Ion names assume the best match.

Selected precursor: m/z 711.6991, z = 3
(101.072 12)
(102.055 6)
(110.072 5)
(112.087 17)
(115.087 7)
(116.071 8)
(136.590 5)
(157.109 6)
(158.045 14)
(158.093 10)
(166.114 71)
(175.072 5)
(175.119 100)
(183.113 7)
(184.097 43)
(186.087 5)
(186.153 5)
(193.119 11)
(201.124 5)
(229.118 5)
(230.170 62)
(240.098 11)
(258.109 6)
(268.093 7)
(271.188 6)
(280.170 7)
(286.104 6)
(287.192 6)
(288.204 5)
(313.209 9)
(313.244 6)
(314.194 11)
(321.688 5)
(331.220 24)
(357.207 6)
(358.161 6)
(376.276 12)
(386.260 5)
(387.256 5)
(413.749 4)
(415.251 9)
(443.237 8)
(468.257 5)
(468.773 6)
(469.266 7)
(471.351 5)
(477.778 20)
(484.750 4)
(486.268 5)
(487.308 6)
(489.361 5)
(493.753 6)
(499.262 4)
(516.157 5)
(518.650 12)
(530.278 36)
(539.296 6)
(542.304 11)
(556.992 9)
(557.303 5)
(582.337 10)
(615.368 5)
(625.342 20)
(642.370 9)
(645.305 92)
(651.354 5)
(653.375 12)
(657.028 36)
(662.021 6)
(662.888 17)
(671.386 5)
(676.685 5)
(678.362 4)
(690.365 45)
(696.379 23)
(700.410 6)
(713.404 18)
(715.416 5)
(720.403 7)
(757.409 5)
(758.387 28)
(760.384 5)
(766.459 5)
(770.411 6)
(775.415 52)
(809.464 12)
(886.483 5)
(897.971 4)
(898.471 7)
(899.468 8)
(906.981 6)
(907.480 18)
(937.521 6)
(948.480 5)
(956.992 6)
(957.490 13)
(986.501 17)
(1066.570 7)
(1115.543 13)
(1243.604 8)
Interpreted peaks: 175.119 -> y1, 331.220 -> y2, 166.114 -> y2++, 280.170 -> y4++, 287.192 -> b1, 415.251 -> b2, 530.278 -> b3, 645.305 -> b4, 758.387 -> b5, 986.501 -> b6, 493.753 -> b6++, 1115.543 -> b7, 1243.604 -> b8, 157.109 -> y1-H2O, 158.093 -> y1-NH3, 313.209 -> y2-H2O, 314.194 -> y2-NH3, 443.237 -> y3-NH3, 542.304 -> y4-NH3, 642.370 -> y5-CH4SO, 713.404 -> y6-CH4SO, 760.384 -> y6-NH3, 484.750 -> b6-H2O++, 387.256 -> a2, 690.365 -> p-CH4SO+++, 101.072 -> imm(Q), 102.055 -> imm(E), 112.087 -> imm(R-NH3), 230.170 -> tag ion
Plausible peptides:
1. [+229.1629]-GQDDLK[+100.0160]EQLAM[+15.9949]VERR | 90%
Mass error: +0.9 ppm | Explained intensity: 51% | Protein match: Myosin-4 (Myh4, Q5SX39) | Location: 1667-1681 | Protein's organism: Mus musculus | Precursor neutral mass: 2132.075 Da

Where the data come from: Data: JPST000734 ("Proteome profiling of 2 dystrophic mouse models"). The analysed material came from Mus musculus. Sample details: strain: C57BL/6 background; material: tibialis anterior muscle; health: mixed: healthy and Duchenne muscular dystrophy models; time: 16 weeks of age; multiplexed genotypes: wild type, mdx, mdx52 (3 mice each); fraction: IEF fraction 28. Protein digestion was performed with trypsin. Fragmentation by HCD; spectra measured on Q Exactive.